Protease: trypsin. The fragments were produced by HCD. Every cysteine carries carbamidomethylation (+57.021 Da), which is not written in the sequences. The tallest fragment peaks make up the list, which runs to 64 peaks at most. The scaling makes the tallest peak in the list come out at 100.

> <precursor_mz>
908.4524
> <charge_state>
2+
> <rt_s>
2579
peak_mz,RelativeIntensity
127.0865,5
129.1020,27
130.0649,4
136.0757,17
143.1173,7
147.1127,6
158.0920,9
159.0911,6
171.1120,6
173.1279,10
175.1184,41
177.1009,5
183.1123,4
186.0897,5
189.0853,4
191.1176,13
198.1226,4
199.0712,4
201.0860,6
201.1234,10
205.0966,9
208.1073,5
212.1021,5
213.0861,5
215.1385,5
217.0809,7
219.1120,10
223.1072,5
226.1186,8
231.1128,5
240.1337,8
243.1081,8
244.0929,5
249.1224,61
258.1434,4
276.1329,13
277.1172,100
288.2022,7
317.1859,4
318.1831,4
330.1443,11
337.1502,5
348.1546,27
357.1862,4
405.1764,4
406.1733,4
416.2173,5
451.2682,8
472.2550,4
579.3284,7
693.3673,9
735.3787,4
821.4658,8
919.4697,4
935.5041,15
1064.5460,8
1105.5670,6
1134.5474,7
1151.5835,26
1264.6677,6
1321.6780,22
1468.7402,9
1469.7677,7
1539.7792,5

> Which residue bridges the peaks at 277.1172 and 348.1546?
Observed difference: 71.0374. Matching residue: alanine (A). Residue mass: 71.0371.

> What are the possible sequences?
- FEAFGLSENKNQYLR | 99%

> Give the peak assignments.
175.1184 [y1], 288.2022 [y2], 451.2682 [y3], 579.3284 [y4], 693.3673 [y5], 821.4658 [y6], 935.5041 [y7], 1064.5460 [y8], 1151.5835 [y9], 1264.6677 [y10], 1321.6780 [y11], 1468.7402 [y12], 1539.7792 [y13], 277.1172 [b2], 348.1546 [b3], 158.0920 [y1-NH3], 1134.5474 [y9-NH3], 330.1443 [b3-H2O], 249.1224 [a2], 143.1173 [int GL-CO], 171.1120 [int GL], 173.1279 [int LS-CO], 177.1009 [int FG-CO], 183.1123 [int LS-H2O], 189.0853 [int SE-CO], 191.1176 [int AF-CO], 199.0712 [int SE-H2O], 201.0860 [int EA], 201.1234 [int LS], 205.0966 [int FG], 217.0809 [int SE], 219.1120 [int AF], 240.1337 [int GLS-H2O], 243.1081 [int NQ], 244.0929 [int EN], 258.1434 [int GLS], 276.1329 [int AFG], 318.1831 [int FGL], 357.1862 [int NKN], 405.1764 [int EAFG], 406.1733 [int NQY], 136.0757 [Imm-Y]